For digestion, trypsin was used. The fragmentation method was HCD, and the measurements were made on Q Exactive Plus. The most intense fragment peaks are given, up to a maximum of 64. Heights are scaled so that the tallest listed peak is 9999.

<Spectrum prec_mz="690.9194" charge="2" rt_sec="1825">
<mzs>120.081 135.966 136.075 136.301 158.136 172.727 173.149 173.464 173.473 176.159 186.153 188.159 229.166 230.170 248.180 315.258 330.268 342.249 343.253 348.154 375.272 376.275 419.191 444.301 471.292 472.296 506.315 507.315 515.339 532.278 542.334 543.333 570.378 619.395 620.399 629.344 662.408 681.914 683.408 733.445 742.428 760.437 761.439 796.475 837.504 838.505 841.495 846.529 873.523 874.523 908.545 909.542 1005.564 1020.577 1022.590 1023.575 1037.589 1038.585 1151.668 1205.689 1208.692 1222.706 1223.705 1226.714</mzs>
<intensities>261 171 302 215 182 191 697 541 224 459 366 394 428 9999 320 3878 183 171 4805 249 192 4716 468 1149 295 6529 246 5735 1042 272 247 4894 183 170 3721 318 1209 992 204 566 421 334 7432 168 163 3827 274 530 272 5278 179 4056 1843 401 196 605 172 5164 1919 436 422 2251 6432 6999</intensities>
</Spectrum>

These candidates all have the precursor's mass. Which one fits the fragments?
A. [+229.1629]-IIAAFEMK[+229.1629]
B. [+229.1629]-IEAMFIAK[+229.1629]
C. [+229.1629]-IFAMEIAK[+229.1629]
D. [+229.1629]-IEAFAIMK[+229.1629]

Select D ([+229.1629]-IEAFAIMK[+229.1629]). Matched b and y ions stand at 6 for A, 8 for B, 4 for C and 12 for D.

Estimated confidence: 0.99
Peak assignments: 120.081 imm F | 230.170 intact tag | 315.258 a1 | 343.253 b1 | 348.154 internal EAF | 376.275 y1 | 419.191 internal EAFA | 444.301 a2 | 472.296 b2 | 507.315 y2 | 515.339 a3 | 543.333 b3 | 620.399 y3 | 681.914 prec-18^2 | 733.445 a5 | 761.439 b5 | 838.505 y5 | 846.529 a6 | 874.523 b6 | 909.542 y6 | 1005.564 b7 | 1020.577 y7-18 | 1038.585 y7